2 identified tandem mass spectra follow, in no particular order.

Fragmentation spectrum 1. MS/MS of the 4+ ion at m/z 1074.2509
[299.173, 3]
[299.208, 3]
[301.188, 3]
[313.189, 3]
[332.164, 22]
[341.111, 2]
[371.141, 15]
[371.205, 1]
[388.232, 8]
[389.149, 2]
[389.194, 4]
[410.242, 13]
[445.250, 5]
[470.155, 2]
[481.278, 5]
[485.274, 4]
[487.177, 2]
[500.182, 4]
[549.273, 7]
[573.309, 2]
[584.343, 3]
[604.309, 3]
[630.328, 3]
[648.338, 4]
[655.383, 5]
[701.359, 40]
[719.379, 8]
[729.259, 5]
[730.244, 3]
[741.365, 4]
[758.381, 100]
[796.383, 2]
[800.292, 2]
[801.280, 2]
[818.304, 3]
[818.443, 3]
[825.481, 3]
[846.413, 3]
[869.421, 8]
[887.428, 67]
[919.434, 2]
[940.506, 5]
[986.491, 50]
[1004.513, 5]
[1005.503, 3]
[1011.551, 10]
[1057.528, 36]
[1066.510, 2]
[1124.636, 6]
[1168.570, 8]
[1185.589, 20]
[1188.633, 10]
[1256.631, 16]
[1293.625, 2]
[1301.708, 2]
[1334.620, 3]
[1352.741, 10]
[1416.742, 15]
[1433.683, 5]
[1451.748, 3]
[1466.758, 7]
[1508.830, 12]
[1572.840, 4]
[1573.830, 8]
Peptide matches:
#1 EMQENDASMQNVVFDYLHATAFQGTPLAQAVEGPSENVR - probable, 90%
Ion assignments: QAV internal at 299.173, NVV internal at 313.189, b3-H2O at 371.141, y3-NH3 at 371.205, y3 at 388.232, b3 at 389.149, PLAQ internal at 410.242, PLAQA internal at 481.278, QEND internal at 487.177, b4-H2O at 500.182, y5 at 604.309, y6 at 701.359, b6-H2O at 729.259, b6-NH3 at 730.244, y7 at 758.381, b7-H2O at 800.292, b7-NH3 at 801.280, b7 at 818.304, y8-H2O at 869.421, y8 at 887.428, y9 at 986.491, y10 at 1057.528, y11-NH3 at 1168.570, y11 at 1185.589, y12 at 1256.631, y14 at 1466.758

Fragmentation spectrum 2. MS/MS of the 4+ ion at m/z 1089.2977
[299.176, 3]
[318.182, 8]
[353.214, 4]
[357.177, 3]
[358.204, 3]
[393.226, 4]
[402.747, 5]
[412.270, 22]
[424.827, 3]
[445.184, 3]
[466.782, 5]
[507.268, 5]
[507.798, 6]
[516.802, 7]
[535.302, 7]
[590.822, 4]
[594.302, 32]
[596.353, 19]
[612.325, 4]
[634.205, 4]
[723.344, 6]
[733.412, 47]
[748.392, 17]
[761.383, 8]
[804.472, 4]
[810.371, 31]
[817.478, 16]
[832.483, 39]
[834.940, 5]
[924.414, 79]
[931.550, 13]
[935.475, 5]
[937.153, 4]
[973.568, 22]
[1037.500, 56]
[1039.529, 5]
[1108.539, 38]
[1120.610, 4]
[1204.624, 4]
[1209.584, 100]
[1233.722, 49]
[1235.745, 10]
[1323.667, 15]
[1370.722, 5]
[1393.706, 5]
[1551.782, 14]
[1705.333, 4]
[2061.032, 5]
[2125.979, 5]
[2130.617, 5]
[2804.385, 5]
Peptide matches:
#1 RAALPSHVVTM[Oxidation]LDNFPTNLHPM[Oxidation]SQLSAAITALNSESNFAR - secure, 98%
Ion assignments: ALN internal at 299.176, AALP internal at 353.214, b7-H2O 2+ at 358.204, y3 at 393.226, b4 at 412.270, y4 at 507.268, b10-H2O 2+ at 507.798, b10 2+ at 516.802, y5 at 594.302, b6 at 596.353, y6 at 723.344, b7 at 733.412, y7 at 810.371, b8 at 832.483, b15 2+ at 834.940, y8 at 924.414, b9 at 931.550, y9 at 1037.500, y10 at 1108.539, y11 at 1209.584, y13 at 1393.706, y15 at 1551.782

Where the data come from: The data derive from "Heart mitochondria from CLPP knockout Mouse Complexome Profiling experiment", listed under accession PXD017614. Organism: Mus musculus. Experimental condition: material: heart mitochondria; extract: digitonin, BN-PAGE gel slices. Proteins were subjected to digestion with trypsin. The spectra were recorded on Q Exactive. The software merged each recognised isotope cluster into one peak at charge 1.